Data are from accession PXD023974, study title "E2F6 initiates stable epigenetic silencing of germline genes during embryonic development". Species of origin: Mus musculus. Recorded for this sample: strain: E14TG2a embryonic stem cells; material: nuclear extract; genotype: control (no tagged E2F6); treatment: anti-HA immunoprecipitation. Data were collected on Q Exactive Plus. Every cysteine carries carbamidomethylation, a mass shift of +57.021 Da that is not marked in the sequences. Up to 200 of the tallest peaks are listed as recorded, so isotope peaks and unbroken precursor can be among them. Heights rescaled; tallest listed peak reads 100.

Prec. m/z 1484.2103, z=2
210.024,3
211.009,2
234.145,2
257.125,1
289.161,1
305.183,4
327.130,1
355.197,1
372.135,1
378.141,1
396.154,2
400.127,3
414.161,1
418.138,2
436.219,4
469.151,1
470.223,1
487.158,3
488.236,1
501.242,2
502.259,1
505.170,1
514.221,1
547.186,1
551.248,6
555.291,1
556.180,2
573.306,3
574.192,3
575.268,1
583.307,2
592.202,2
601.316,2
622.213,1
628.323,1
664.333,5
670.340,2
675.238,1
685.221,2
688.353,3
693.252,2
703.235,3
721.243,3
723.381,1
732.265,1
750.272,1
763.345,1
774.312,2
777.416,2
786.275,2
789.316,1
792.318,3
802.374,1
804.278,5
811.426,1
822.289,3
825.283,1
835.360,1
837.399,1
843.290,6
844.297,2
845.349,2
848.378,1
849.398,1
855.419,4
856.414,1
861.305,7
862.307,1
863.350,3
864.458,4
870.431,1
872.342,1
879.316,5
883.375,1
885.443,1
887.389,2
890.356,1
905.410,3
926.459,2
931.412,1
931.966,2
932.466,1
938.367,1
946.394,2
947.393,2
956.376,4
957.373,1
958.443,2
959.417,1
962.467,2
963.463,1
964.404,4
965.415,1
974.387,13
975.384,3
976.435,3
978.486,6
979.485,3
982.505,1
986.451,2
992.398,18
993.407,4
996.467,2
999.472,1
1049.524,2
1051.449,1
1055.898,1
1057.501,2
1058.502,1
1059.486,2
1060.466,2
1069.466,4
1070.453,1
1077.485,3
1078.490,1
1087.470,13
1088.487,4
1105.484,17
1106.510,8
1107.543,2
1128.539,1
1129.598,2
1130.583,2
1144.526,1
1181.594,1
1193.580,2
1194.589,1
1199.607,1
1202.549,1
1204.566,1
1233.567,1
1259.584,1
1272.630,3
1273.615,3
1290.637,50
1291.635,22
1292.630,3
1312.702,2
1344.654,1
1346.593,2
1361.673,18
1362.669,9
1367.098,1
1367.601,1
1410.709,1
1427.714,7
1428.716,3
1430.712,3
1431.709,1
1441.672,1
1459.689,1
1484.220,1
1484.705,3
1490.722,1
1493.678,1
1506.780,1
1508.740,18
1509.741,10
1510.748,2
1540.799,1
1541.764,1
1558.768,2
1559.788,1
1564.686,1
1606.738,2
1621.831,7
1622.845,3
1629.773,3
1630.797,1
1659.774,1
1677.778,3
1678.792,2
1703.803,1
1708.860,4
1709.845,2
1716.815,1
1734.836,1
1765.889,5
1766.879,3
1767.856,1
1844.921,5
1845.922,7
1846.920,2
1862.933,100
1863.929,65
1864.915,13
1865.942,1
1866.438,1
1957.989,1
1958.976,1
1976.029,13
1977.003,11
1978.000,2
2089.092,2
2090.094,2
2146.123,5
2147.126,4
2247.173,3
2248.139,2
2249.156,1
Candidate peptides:
* EAGCSSETGLLPGSIFAPSGANSLLDMASK (confident, 99%)
Modifications: only the fixed ones | Precursor mass error: +2.0 ppm | Bond coverage: 24 of 29 | Species: Mus musculus
Labelled peaks:
| m/z | ion |
|---|---|
| 234.15 | y2 |
| 305.18 | y3 |
| 355.20 | LPGS internal |
| 400.13 | b4-18 |
| 418.14 | b4 |
| 436.22 | y4 |
| 487.16 | b5-18 |
| 502.26 | PGSIF internal |
| 505.17 | b5 |
| 514.22 | PSGANS internal |
| 551.25 | y5 |
| 573.31 | PGSIFA internal |
| 574.19 | b6-18 |
| 592.20 | b6 |
| 664.33 | y6 |
| 693.25 | a7 |
| 703.24 | b7-18 |
| 721.24 | b7 |
| 777.42 | y7 |
| 804.28 | b8-18 |
| 811.43 | y16^2+ |
| 822.29 | b8 |
| 861.31 | b9-18 |
| 862.31 | b9-18 iso1 |
| 864.46 | y8 |
| 879.32 | b9 |
| 931.97 | y19^2+ |
| 932.47 | y19^2+ iso1 |
| 964.40 | a10 |
| 965.42 | a10 iso1 |
| 974.39 | b10-18 |
| 975.38 | b10-18 iso1 |
| 978.49 | y9 |
| 979.49 | y9 iso1 |
| 992.40 | b10 |
| 993.41 | b10 iso1 |
| 1049.52 | y10 |
| 1077.49 | a11 |
| 1078.49 | a11 iso1 |
| 1087.47 | b11-18 |
| 1088.49 | b11-18 iso1 |
| 1105.48 | b11 |
| 1193.58 | y12 |
| 1194.59 | y12 iso1 |
| 1202.55 | b12 |
| 1272.63 | y13-18 |
| 1273.62 | y13-17 |
| 1290.64 | y13 |
| 1291.64 | y13 iso1 |
| 1292.63 | y13 iso2 |
| 1344.65 | y14-17 |
| 1346.59 | b14 |
| 1361.67 | y14 |
| 1362.67 | y14 iso1 |
| 1441.67 | b15-18 |
| 1459.69 | b15 |
| 1484.22 | prec^2+ |
| 1484.71 | prec^2+ iso1 |
| 1490.72 | y15-18 |
| 1508.74 | y15 |
| 1509.74 | y15 iso1 |
| 1510.75 | y15 iso2 |
| 1606.74 | b16 |
| 1621.83 | y16 |
| 1622.85 | y16 iso1 |
| 1659.77 | b17-18 |
| 1677.78 | b17 |
| 1678.79 | b17 iso1 |
| 1708.86 | y17 |
| 1709.85 | y17 iso1 |
| 1765.89 | y18 |
| 1766.88 | y18 iso1 |
| 1767.86 | y18 iso2 |
| 1844.92 | y19-18 |
| 1845.92 | y19-17 |
| 1846.92 | y19-17 iso1 |
| 1862.93 | y19 |
| 1863.93 | y19 iso1 |
| 1864.92 | y19 iso2 |
| 1865.94 | y19 iso3 |
| 1957.99 | y20-18 |
| 1958.98 | y20-18 iso1 |
| 1976.03 | y20 |
| 1977.00 | y20 iso1 |
| 1978.00 | y20 iso2 |
| 2089.09 | y21 |
| 2090.09 | y21 iso1 |
| 2146.12 | y22 |
| 2147.13 | y22 iso1 |
| 2247.17 | y23 |